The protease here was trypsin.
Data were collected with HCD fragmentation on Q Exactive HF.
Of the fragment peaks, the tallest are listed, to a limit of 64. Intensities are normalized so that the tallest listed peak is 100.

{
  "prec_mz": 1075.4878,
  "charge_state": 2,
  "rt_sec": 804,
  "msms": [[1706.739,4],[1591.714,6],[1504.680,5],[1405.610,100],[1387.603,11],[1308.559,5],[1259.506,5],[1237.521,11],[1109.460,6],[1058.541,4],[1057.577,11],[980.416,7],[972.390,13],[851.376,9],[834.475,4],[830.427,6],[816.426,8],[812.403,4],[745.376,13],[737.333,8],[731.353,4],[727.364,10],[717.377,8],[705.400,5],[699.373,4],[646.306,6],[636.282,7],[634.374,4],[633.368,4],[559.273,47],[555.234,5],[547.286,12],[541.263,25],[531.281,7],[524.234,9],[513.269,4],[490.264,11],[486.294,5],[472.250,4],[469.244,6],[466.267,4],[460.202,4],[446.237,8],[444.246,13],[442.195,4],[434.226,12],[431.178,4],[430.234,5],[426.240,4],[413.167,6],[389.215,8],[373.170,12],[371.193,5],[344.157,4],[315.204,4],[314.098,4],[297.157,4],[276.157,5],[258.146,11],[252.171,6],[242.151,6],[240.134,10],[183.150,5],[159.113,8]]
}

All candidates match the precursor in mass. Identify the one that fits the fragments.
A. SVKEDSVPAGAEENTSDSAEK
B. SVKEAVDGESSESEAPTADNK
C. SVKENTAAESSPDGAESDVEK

Best fit: A
A count of matched b and y ions gives 19 for A, 3 for B and 4 for C.

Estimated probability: 0.99
Ions assigned: 159.113 (a2), 258.146 (y2-H2O), 276.157 (y2), 297.157 (int(PAGA)), 315.204 (b3), 373.170 (int(KED)), 426.240 (b4-H2O), 431.178 (int(EDSV)), 434.226 (y4), 444.246 (b4), 460.202 (int(KEDS)), 531.281 (a5), 541.263 (b5-H2O), 555.234 (y10++), 559.273 (b5), 636.282 (y6), 646.306 (b6), 717.377 (a7), 727.364 (b7-H2O), 737.333 (y7), 745.376 (b7), 851.376 (y8), 980.416 (y9), 1109.460 (y10), 1237.521 (y12), 1308.559 (y13), 1387.603 (y14-H2O), 1405.610 (y14), 1504.680 (y15), 1591.714 (y16), 1706.739 (y17)